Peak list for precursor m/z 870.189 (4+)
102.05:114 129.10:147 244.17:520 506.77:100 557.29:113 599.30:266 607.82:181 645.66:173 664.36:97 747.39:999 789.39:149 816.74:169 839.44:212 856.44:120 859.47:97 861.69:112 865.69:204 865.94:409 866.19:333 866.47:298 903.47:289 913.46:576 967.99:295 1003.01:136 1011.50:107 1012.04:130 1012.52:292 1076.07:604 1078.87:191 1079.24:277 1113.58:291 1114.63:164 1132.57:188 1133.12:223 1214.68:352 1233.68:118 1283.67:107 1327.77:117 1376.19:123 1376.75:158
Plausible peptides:
- FRVRAINVYGTSEPSQESELTTVGEKPEEPK 90%
Modified residues: none
Elemental formula: C151H241N41O53
Monoisotopic mass: 3476.7423 Da
Backbone bonds with an ion: 14 of 30
Organism: Homo sapiens
Precursor neutral mass: 3476.727 Da
Order not shown by the fragments: F1-E13, P14-S15, P27-E29, P30-K31
Peak assignments: 747.39 -> b13(2+) | 913.46 -> y8 | 244.17 -> y2 | 865.94 -> p-NH3(4+) | 866.19 -> p-NH3(4+) iso1 | 967.99 -> b17(2+) | 1012.52 -> y9 | 1113.58 -> y10 | 903.47 -> b16(2+) | 599.30 -> y5 | 839.44 -> b15(2+) | 865.69 -> p-H2O(4+) | 1078.87 -> b29(3+) | 1132.57 -> b20(2+) | 607.82 -> y11(2+) | 645.66 -> b17(3+) | 129.10 -> y1-H2O | 1376.19 -> b25(2+) | 856.44 -> y7 | 102.05 -> immonium E | 557.29 -> y10(2+) | 1011.50 -> b18(2+) | 506.77 -> y9(2+) | 664.36 -> y12(2+)

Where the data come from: Source species: Homo sapiens. Protein digestion was performed with trypsin. Fragmentation technique: HCD.